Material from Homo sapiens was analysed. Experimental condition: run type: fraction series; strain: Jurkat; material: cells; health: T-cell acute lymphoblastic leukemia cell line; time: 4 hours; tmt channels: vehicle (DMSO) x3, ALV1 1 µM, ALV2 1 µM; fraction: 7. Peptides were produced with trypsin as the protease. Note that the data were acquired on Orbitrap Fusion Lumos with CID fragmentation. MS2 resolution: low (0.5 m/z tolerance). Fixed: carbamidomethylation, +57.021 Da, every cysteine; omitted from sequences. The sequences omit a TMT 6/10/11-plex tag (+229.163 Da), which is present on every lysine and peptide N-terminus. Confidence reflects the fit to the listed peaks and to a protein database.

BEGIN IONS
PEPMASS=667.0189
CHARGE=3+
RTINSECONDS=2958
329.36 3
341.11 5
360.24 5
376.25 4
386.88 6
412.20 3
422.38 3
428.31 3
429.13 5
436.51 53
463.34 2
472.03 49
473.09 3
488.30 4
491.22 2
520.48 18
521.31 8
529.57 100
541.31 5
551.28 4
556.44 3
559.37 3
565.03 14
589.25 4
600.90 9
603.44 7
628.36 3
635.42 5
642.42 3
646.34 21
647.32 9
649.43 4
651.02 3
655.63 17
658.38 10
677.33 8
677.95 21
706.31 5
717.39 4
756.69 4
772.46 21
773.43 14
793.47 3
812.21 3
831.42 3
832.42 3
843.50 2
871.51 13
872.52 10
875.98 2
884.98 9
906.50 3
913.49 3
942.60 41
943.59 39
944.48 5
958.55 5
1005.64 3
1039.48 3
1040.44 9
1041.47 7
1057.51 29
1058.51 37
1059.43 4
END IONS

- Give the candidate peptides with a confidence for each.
  IESVNVAPENAGTQQGR, secure, 99%

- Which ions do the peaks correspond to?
  529.57 is y10^2 | 436.51 is b6^2 | 472.03 is b7^2 or y9-H2O^2 | 942.60 is b7 | 1057.51 is y10 | 772.46 is b5 | 646.34 is y6 | 520.48 is b8^2 or y10-H2O^2 | 565.03 is y11^2 | 871.51 is b6 | 658.38 is b4 | 1040.44 is y10-NH3 | 647.32 is y6 M+1 | 677.33 is b11^2 | 1041.47 is y10-NH3 M+1 | 360.24 is y3 | 541.31 is b3-H2O | 488.30 is y4 | 589.25 is y5 | 717.39 is y7 | 831.42 is y8 | 559.37 is b3 | 628.36 is y6-H2O

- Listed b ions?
  b3, b4, b5, b6, b7 and b11.

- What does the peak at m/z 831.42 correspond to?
  The ion observed at m/z 831.42 is y8. It represents the last 8 residues (NAGTQQGR), charge 1+.